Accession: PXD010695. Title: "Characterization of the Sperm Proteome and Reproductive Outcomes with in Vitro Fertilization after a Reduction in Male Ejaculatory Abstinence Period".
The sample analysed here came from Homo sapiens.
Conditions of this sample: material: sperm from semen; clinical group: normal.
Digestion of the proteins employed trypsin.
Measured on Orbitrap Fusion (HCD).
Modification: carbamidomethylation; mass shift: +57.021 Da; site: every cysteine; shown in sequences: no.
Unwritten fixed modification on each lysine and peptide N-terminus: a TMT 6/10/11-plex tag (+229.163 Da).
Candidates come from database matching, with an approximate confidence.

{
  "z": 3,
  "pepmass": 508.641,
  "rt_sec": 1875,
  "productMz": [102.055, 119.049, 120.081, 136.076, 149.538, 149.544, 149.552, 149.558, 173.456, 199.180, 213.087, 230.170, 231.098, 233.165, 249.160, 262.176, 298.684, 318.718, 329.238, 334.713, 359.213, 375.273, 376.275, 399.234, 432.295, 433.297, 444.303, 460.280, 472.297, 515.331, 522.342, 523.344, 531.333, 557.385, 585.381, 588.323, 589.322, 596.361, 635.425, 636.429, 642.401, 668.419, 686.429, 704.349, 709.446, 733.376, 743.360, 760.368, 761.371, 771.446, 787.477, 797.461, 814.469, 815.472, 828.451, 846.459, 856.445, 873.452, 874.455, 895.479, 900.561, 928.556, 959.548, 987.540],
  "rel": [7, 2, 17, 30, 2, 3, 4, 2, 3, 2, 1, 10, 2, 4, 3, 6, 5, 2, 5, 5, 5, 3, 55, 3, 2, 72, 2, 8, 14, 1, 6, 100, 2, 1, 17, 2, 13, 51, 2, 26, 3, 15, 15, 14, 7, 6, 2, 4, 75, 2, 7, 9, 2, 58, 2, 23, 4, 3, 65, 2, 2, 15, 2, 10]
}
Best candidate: ELLTELYGK 99%
Calculated mass: 1522.9012 Da
Bonds covered: 8 of 8
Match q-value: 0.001
Protein: Phosphorylase b kinase regulatory subunit alpha, skeletal muscle isoform (PHKA1, P46020)
Measured neutral mass: 1522.901 Da
Order not shown by the fragments: none
Peak identities: imm. E at 102.055 | imm. Y at 136.076 | internal TE-18 at 213.087 | tag ion at 230.170 | internal TE at 231.098 | y3(2+) at 298.684 | b1 at 359.213 | y1 at 376.275 | y2 at 433.297 | a2 at 444.303 | b2 at 472.297 | a3 at 557.385 | b3 at 585.381 | y3 at 596.361 | b4-18 at 668.419 | b4 at 686.429 | y4 at 709.446 | a5 at 787.477 | b5-18 at 797.461 | b5 at 815.472 | a6 at 900.561 | b6 at 928.556